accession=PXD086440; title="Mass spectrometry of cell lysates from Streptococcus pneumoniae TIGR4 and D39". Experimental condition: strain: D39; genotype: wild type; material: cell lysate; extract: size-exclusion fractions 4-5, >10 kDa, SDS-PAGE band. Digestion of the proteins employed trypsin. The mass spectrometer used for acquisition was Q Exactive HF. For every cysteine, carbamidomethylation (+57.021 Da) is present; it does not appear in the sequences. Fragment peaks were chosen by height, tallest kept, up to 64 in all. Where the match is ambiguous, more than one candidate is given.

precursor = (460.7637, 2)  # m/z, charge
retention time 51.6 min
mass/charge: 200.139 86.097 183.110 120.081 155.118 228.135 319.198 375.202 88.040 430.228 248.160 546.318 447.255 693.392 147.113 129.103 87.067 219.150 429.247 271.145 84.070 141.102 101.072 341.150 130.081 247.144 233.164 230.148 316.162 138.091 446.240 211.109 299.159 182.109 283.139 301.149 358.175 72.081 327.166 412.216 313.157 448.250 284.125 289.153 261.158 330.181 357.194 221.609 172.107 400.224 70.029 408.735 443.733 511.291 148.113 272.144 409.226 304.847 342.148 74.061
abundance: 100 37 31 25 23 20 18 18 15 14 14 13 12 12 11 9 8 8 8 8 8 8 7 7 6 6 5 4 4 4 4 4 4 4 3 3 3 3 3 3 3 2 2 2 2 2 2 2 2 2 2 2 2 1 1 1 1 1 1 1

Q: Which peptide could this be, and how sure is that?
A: NLFVQATK
P(correct): 99%

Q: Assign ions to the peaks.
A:
72.081  Imm-V
74.061  Imm-T
86.097  Imm-L/I
101.072  Imm-Q
120.081  Imm-F
129.103  y(1)-H2O
147.113  y(1)
200.139  a(2)
211.109  b(2)-NH3
219.150  internal FV-CO
228.135  b(2)
230.148  y(2)-H2O
233.164  internal LF-CO
247.144  internal FV
248.160  y(2)
261.158  internal LF
283.139  internal QAT-H2O
301.149  internal QAT
319.198  y(3)
357.194  b(3)-H2O
358.175  b(3)-NH3
375.202  b(3)
429.247  y(4)-H2O
430.228  y(4)-NH3
446.240  internal FVQA
447.255  y(4)
546.318  y(5)
693.392  y(6)

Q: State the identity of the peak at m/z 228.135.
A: You are looking at b(2) at m/z 228.135, which corresponds to the first 2 residues (NL), charge 1+.

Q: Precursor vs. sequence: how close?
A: The m/z calculates to 460.7636, so the error is +0.1 ppm.